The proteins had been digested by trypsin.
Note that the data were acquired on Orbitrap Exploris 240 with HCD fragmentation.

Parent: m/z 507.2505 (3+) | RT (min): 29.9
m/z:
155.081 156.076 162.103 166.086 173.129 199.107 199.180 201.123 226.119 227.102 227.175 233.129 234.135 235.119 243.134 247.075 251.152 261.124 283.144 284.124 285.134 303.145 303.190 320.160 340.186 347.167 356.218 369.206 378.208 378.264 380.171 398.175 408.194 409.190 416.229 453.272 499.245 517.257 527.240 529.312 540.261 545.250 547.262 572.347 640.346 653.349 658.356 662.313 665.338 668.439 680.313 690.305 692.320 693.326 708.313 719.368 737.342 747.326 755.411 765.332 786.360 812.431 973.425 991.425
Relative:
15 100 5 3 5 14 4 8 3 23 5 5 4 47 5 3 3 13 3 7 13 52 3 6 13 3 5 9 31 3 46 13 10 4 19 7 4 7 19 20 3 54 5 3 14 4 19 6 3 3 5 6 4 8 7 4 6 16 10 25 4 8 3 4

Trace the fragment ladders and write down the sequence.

The neutral mass calculated from the precursor m/z 507.2505 and charge 3+ is 1518.730 Da.

Series: y; read from: C-terminus; start: water plus a proton (19.018):
y1 156.076: +137.058 = H
y2 303.145: +147.069 = F
y3 416.229: +113.084 = L/I
y4 529.312: +113.083 = L/I
y5 658.356: +129.044 = E
y6 755.411: +97.055 = P
y7 812.431: +57.020 = G
From the end of the y ladder to the whole peptide (MH+): 707.31 = a gap, left open

From a start of one proton (1.007), the b ions read from the N-terminal end:
b2 235.119: +234.112 = maybe A + Y, or F + S, or H + P; order not shown
b4 545.250: +310.131 = maybe F + Y; order not shown
b5 708.313: +163.063 = Y
b6 765.332: +57.019 = G
b8 991.425: +226.093 = maybe E + P; order not shown

That gives [234.112 Da][310.131 Da]YGPELLFH; these steps do not settle the rest. I and L are not distinguished.

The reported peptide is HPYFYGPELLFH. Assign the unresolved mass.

- HP: calculated 234.112, observed 234.112
- YF: calculated 310.132, observed 310.131
The whole peptide comes to 1518.730 Da, against 1518.730 measured.

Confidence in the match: 99%
What each peak is: int. GP (155.08); y1 (156.08); int. PE-CO (199.11); int. LL-CO (199.18); int. PE (227.10); int. LL (227.18); int. PY-CO (233.13); b2 (235.12); int. EL (243.13); int. PY (261.12); int. GPE (284.12); y2-H2O (285.13); y2 (303.15); int. PEL (340.19); int. ELL (356.22); y6-H2O++ (369.21); y6++ (378.21); b3-H2O (380.17); int. PYF (408.19); y3 (416.23); int. PELL (453.27); a4 (517.26); b4-H2O (527.24); y4 (529.31); b4 (545.25); y5-H2O (640.35); y5 (658.36); b5-H2O (690.31); b5 (708.31); a6 (737.34); b6-H2O (747.33); y6 (755.41); b6 (765.33); y7 (812.43); b8-H2O (973.43); b8 (991.43)